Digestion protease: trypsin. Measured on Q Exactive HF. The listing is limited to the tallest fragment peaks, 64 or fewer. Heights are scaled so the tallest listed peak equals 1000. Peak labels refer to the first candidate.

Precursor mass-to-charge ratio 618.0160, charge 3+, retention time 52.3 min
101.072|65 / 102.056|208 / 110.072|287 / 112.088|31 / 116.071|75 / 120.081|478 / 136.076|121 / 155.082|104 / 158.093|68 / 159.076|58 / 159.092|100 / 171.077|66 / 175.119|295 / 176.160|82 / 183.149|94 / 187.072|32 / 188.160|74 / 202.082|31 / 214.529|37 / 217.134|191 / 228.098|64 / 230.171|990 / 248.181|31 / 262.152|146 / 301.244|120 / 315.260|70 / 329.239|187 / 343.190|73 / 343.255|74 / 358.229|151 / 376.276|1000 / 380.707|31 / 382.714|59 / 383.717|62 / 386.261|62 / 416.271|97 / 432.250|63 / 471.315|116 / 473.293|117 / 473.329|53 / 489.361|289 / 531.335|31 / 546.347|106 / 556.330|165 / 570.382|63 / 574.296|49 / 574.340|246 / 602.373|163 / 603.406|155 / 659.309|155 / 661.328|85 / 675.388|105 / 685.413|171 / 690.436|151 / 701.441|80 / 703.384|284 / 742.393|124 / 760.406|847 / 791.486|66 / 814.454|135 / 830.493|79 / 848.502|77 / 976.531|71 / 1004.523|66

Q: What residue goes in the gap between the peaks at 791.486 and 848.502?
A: The interval measures 57.016 and matches glycine (G), residue mass 57.021.

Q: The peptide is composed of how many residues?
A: The peptide is 14 residues long.

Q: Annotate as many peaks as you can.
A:
* 102.056 = E immonium
* 120.081 = F immonium
* 155.082 = internal GP
* 159.076 = internal GT
* 187.072 = internal EG
* 202.082 = internal SN
* 230.171 = cleaved tag
* 301.244 = a1
* 329.239 = b1
* 376.276 = y1
* 416.271 = b2
* 473.293 = b3
* 489.361 = y2
* 546.347 = a4
* 556.330 = b4-H2O
* 574.340 = b4
* 603.406 = y3
* 675.388 = a5
* 690.436 = y4
* 703.384 = b5
* 742.393 = b6-H2O
* 760.406 = b6
* 791.486 = y5
* 830.493 = y6-H2O
* 848.502 = y6
* 976.531 = a8
* 1004.523 = b8

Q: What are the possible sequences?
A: (+229.16)-VSGTEGPFGTSNIK(+229.16)
ID confidence: high
Also possible: nothing close

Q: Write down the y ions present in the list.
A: y1, y2, y3, y4, y5 and y6.